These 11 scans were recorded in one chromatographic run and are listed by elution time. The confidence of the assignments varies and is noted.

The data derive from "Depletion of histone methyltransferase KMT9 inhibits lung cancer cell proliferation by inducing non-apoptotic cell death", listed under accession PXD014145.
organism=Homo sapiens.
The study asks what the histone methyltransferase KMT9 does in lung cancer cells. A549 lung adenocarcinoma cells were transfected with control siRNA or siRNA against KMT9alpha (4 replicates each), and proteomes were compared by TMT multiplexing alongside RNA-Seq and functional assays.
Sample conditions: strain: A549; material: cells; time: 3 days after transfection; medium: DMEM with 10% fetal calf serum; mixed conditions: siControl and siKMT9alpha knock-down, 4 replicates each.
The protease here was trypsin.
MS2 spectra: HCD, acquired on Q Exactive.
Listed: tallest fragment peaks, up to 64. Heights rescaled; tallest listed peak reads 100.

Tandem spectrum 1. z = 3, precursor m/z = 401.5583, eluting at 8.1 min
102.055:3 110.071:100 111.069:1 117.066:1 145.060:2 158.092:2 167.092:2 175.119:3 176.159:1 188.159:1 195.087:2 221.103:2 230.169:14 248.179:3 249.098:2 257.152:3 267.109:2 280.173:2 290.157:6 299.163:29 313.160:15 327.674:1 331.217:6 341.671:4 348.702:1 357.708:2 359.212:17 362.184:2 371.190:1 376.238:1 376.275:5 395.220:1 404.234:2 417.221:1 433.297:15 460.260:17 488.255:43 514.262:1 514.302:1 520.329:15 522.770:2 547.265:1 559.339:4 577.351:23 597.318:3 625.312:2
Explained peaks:
376.275 → y1
433.297 → y2
520.329 → y3
577.351 → y4
357.708 → y5^2
359.212 → b1
488.255 → b2
625.312 → b3
313.160 → b3^2
341.671 → b4^2
559.339 → y4-H2O
280.173 → y4-H2O^2
348.702 → y5-H2O^2
331.217 → a1
460.260 → a2
597.318 → a3
395.220 → parent-H2O^3
117.066 → int. GS-CO
145.060 → int. GS
167.092 → int. HG-CO
195.087 → int. HG
249.098 → int. EH-H2O
267.109 → int. EH
102.055 → E immonium
110.071 → H immonium
230.169 → cleaved tag
Proposed sequence: [+229.1629]-EEHGSGK[+229.1629] with an M+1 precursor, 0.99

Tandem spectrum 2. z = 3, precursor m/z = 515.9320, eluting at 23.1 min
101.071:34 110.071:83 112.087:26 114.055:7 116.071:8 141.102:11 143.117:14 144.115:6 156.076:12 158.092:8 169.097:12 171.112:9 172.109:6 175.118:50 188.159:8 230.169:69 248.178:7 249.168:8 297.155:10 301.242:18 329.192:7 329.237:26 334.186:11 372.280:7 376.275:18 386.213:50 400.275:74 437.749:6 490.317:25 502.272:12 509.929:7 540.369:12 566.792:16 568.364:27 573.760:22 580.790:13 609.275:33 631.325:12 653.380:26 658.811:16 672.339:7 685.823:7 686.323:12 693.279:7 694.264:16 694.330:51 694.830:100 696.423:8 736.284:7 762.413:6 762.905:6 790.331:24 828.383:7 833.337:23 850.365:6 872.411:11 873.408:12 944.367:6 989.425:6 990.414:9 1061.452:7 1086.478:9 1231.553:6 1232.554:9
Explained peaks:
175.118 → y1
329.192 → y3
386.213 → y4
850.365 → y8
573.760 → y11^2
609.275 → y12^2
329.237 → b1
400.275 → b2
568.364 → b4
696.423 → b5
158.092 → y1-NH3
736.284 → y7-NH3
833.337 → y8-NH3
301.242 → a1
372.280 → a2
540.369 → a4
509.929 → parent-H2O^3
297.155 → int. PAQ
101.071 → Q immonium
112.087 → R-NH3 immonium
230.169 → cleaved tag
Proposed sequence: [+229.1629]-VAPAQPSEEGPGR with a sodium ion in place of a proton (+21.982 Da); the site is not settled, 0.90

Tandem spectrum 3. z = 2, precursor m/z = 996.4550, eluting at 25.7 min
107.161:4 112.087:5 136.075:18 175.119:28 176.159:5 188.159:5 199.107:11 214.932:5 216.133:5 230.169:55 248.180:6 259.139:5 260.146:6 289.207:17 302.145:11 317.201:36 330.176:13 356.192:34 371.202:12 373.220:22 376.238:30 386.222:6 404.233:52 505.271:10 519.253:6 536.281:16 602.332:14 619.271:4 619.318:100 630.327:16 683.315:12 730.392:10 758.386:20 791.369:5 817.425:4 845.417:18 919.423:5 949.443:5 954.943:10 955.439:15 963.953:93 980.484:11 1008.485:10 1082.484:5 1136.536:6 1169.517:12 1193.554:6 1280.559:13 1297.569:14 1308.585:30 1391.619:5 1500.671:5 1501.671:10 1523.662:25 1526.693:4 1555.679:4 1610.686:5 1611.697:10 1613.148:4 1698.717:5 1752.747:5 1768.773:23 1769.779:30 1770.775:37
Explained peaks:
175.119 → y1
373.220 → y3
536.281 → y4
683.315 → y5
317.201 → b1
404.233 → b2
630.327 → b4
758.386 → b5
845.417 → b6
1008.485 → b7
1136.536 → b8
1193.554 → b9
1308.585 → b10
259.139 → y2-NH3
356.192 → y3-NH3
519.253 → y4-NH3
619.318 → y5-CH4SO
791.369 → y7-CH4SO
919.423 → y8-CH4SO
1082.484 → y9-CH4SO
1169.517 → y10-CH4SO
1297.569 → y11-CH4SO
1523.662 → y13-CH4SO
386.222 → b2-H2O
1391.619 → b11-CH4SO
1698.717 → b13-NH3
289.207 → a1
376.238 → a2
602.332 → a4
730.392 → a5
817.425 → a6
980.484 → a7
963.953 → parent-CH4SO^2
112.087 → R-NH3 immonium
136.075 → Y immonium
230.169 → cleaved tag
Proposed sequence: [+229.1629]-SSPEQSYQGDM[+15.9949]YPTR with an M+1 precursor, 0.99

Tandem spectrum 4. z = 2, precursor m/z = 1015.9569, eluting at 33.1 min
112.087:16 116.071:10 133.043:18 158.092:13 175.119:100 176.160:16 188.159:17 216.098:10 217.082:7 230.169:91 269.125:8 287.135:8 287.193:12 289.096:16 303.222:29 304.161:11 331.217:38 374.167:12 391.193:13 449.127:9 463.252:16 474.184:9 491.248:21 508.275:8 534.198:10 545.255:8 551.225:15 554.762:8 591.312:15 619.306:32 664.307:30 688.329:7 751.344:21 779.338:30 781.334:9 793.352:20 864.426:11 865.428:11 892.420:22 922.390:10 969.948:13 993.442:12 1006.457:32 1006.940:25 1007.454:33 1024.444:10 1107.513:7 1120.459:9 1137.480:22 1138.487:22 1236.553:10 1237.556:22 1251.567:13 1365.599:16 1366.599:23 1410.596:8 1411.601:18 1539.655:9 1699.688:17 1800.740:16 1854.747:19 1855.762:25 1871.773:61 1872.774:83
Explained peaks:
175.119 → y1
304.161 → y2
391.193 → y3
551.225 → y4
664.307 → y5
793.352 → y6
922.390 → y7
1137.480 → y9
1410.596 → y11
331.217 → b1
491.248 → b2
619.306 → b3
779.338 → b4
892.420 → b5
1006.457 → b6
1107.513 → b7
1236.553 → b8
1365.599 → b9
158.092 → y1-NH3
287.135 → y2-NH3
374.167 → y3-NH3
534.198 → y4-NH3
1120.459 → y9-NH3
303.222 → a1
463.252 → a2
591.312 → a3
751.344 → a4
864.426 → a5
216.098 → int. NT
217.082 → int. SE
289.096 → int. C[+57.0215]Q
449.127 → int. C[+57.0215]QC[+57.0215]
474.184 → int. NTEE
112.087 → R-NH3 immonium
133.043 → C(cam) immonium
230.169 → cleaved tag
865.428 → a5 isotope
1007.454 → b6 isotope
1138.487 → y9 isotope
1237.556 → b8 isotope
1366.599 → b9 isotope
1411.601 → y11 isotope
Proposed sequence: [+229.1629]-TC[+57.0215]QC[+57.0215]INTEELC[+57.0215]SER with an M+2 precursor, 0.99

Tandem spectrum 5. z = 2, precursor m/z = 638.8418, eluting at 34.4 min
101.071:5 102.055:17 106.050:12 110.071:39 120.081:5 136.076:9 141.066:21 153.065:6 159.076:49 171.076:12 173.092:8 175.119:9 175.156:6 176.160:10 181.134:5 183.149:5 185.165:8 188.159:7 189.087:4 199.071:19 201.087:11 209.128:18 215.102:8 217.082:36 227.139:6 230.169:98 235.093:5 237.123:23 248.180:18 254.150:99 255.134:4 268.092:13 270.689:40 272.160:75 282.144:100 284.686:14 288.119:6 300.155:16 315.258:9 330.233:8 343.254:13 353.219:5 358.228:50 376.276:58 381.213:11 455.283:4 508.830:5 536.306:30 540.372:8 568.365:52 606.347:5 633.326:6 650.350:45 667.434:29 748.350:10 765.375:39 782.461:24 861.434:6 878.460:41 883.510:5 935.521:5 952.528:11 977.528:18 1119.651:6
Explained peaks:
106.050 → y1
235.093 → y2
358.228 → b1
455.283 → b2
568.365 → b3
667.434 → b4
782.461 → b5
883.510 → b6
217.082 → y2-H2O
288.119 → y3-H2O
952.528 → b7-H2O
330.233 → a1
540.372 → a3
101.071 → Q immonium
102.055 → E immonium
230.169 → cleaved tag
Proposed sequence: [+229.1629]-QPIVDTSAES with an M+1 precursor, 0.90

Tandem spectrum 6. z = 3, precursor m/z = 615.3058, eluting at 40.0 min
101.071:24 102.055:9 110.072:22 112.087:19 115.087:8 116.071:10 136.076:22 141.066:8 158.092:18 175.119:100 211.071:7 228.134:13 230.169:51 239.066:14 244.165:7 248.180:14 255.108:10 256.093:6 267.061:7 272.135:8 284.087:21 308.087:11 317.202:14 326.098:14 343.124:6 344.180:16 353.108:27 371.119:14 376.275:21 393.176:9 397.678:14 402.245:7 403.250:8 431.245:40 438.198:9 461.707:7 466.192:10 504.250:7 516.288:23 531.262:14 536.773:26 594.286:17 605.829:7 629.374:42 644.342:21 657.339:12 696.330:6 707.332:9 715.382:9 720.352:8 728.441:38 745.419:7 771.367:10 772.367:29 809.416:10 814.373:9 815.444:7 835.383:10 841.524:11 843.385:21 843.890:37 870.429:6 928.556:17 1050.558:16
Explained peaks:
175.119 → y1
696.330 → y5
809.416 → y6
1050.558 → y8
594.286 → y9^2
707.332 → y11^2
317.202 → b1
431.245 → b2
657.339 → b4
158.092 → y1-NH3
403.250 → a2
393.176 → int. YQT
101.071 → Q immonium
102.055 → E immonium
112.087 → R-NH3 immonium
136.076 → Y immonium
230.169 → cleaved tag
Proposed sequence: [+229.1629]-SNPEDQILYQTER, carrying a sodium ion in place of a proton (+21.982 Da) at an undetermined site, 0.90

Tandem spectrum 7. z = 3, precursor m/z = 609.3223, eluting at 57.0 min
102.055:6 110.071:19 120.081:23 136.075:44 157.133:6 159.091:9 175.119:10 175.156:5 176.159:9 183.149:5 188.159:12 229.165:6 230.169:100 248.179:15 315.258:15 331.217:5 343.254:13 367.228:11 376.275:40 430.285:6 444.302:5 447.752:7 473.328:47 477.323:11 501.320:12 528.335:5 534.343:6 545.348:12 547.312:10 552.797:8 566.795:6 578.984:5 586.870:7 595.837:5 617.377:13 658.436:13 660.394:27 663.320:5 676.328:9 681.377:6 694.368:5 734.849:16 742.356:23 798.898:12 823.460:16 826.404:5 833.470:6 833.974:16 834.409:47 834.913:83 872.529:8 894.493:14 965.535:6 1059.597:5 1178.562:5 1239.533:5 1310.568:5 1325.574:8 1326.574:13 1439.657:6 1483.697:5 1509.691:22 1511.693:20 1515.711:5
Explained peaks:
376.275 → y1
534.343 → y3
694.368 → y4
1178.562 → y8
663.320 → y9^2
1483.697 → y11
742.356 → y11^2
343.254 → b1
430.285 → b2
501.320 → b3
315.258 → a1
473.328 → a3
120.081 → F immonium
136.075 → Y immonium
230.169 → cleaved tag
Proposed sequence: [+229.1629]-ISAFGYLEC[+57.0215]SAK[+229.1629] with a sodium ion in place of a proton (+21.982 Da) (unlocalised), 0.90

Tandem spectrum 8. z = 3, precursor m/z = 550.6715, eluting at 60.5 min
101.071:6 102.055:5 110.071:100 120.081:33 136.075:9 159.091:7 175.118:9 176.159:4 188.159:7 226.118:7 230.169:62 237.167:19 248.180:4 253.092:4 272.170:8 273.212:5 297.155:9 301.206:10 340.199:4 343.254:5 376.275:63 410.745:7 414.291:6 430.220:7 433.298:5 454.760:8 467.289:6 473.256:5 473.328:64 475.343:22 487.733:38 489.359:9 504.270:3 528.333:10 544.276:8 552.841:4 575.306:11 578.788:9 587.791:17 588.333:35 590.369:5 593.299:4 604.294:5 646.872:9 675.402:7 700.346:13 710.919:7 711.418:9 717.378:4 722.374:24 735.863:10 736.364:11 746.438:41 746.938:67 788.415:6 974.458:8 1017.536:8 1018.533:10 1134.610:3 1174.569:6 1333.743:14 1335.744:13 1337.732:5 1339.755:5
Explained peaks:
376.275 → y1
475.343 → y2
711.418 → y4
675.402 → y10^2
301.206 → b1
414.291 → b2
528.333 → b3
273.212 → a1
101.071 → Q immonium
230.169 → cleaved tag
Proposed sequence: [+229.1629]-AINIGQLVDVK[+229.1629] + a sodium ion in place of a proton (+21.982 Da) (site open), 0.40

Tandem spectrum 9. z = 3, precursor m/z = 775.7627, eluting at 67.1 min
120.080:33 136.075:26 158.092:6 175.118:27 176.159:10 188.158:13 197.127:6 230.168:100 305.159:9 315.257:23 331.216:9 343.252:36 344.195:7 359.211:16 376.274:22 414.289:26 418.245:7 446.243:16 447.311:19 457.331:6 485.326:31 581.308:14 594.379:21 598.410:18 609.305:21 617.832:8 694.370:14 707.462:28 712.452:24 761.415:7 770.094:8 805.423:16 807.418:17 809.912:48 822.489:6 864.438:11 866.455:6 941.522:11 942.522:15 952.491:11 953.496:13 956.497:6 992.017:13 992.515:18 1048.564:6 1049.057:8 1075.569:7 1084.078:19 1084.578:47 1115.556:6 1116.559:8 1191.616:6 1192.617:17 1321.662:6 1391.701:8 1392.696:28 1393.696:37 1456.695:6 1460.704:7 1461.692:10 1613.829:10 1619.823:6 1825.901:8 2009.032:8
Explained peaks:
376.274 → y1
447.311 → y2
594.379 → y3
707.462 → y4
822.489 → y5
1613.829 → y13
807.418 → y13^2
864.438 → y14^2
956.497 → y16^2
992.017 → y17^2
343.252 → b1
414.289 → b2
485.326 → b3
598.410 → b4
712.452 → b5
942.522 → b7-H2O
315.257 → a1
457.331 → a3
770.094 → parent-NH3^3
120.080 → F immonium
230.168 → cleaved tag
992.515 → y17^2 isotope
Proposed sequence: [+229.1629]-LAALNPESNTAGLDIFAK[+229.1629] and a sodium ion in place of a proton (+21.982 Da), position not fixed by the fragments, 0.90

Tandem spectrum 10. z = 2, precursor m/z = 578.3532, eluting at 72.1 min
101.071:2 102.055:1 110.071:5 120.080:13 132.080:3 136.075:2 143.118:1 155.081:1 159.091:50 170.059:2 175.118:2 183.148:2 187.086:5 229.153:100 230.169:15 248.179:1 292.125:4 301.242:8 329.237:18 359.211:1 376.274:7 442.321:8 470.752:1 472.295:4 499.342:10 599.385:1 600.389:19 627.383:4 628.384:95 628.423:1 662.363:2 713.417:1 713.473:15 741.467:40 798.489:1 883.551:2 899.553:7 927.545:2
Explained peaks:
229.153 → y2
329.237 → b1
442.321 → b2
499.342 → b3
628.384 → b4
741.467 → b5
927.545 → b6
301.242 → a1
600.389 → a4
713.473 → a5
899.553 → a6
102.055 → E immonium
159.091 → W immonium
230.169 → cleaved tag
Proposed sequence: [+229.1629]-VLGELWPL, 0.98

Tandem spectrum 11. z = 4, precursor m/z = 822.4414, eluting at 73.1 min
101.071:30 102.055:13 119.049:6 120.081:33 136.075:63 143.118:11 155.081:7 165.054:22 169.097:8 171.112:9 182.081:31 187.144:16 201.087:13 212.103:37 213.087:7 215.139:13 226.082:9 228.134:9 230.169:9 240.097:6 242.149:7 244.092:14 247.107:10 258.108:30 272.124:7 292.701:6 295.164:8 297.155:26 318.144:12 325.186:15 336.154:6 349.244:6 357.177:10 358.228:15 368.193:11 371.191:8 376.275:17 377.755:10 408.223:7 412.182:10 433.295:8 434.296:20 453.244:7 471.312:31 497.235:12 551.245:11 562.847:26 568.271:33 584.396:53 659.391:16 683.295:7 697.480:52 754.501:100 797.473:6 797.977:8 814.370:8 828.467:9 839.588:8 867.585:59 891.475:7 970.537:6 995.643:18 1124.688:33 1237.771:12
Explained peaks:
182.081 → y1
295.164 → y2
358.228 → b1
471.312 → b2
584.396 → b3
697.480 → b4
754.501 → b5
867.585 → b6
995.643 → b7
1124.688 → b8
1237.771 → b9
839.588 → a6
143.118 → int. LG-CO
169.097 → int. PA
171.112 → int. LG
187.144 → int. TI-CO
201.087 → int. AE
212.103 → int. PN
213.087 → int. DP
215.139 → int. TI
226.082 → int. NE-H2O
228.134 → int. LN
240.097 → int. QE-H2O
242.149 → int. IQ
244.092 → int. NE
258.108 → int. QE
272.124 → int. AEA
297.155 → int. PAQ
318.144 → int. AYT-H2O
325.186 → int. PNI
336.154 → int. AYT
357.177 → int. LNE
368.193 → int. PAQA
371.191 → int. IQE
412.182 → int. QDPA
453.244 → int. PNIQ
497.235 → int. PAQAE
568.271 → int. PNIQD
101.071 → Q immonium
102.055 → E immonium
136.075 → Y immonium
230.169 → cleaved tag
Proposed sequence: [+229.1629]-QILLGIQELLNEPNIQDPAQAEAYTIY, 0.90